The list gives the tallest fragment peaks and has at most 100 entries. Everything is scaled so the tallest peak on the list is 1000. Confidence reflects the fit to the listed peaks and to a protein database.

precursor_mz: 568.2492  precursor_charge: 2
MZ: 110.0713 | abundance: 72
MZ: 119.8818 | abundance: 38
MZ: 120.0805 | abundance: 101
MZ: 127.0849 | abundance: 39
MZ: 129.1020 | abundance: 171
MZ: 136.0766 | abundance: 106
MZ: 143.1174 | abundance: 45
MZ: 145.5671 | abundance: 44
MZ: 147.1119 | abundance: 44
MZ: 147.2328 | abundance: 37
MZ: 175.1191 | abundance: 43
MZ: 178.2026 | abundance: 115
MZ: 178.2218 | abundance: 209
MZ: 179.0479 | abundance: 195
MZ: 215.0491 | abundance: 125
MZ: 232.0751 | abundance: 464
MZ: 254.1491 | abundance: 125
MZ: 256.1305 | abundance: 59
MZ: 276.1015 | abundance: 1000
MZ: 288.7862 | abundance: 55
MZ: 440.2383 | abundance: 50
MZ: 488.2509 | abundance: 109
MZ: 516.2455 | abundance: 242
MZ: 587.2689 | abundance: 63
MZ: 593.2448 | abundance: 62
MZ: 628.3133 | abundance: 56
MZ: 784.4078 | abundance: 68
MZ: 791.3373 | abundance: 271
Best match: AC[Carbamidomethyl]IPTGPYPC[Carbamidomethyl]
ID confidence: 99%
Close rivals: none close
Modifications: carbamidomethylation on C2 and carbamidomethylation on C10; Bonds covered: 5 of 9; Peptide ends: one end was not made by the enzyme; Residues whose order the peaks leave open: A1-C2, P4-T5, G6-Y8
Peak labels: {"y2+": 276.1015, "b2+": 232.0751, "y7+": 791.3373, "internal-PTGPY": 516.2455, "y1+": 179.0479, "Imm-Y": 136.0766, "y5+": 593.2448, "internal-PTG": 256.1305}

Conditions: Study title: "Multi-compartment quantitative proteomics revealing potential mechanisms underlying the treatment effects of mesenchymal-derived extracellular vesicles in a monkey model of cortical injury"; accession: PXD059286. Origin (species): Macaca mulatta. Conditions of this sample: material: depleted plasma; health: cortical injury of primary motor cortex; time: 14 days after injury (before second infusion). Enzyme used for proteolysis: trypsin. Which instrument and fragmentation? Orbitrap Fusion Lumos and HCD.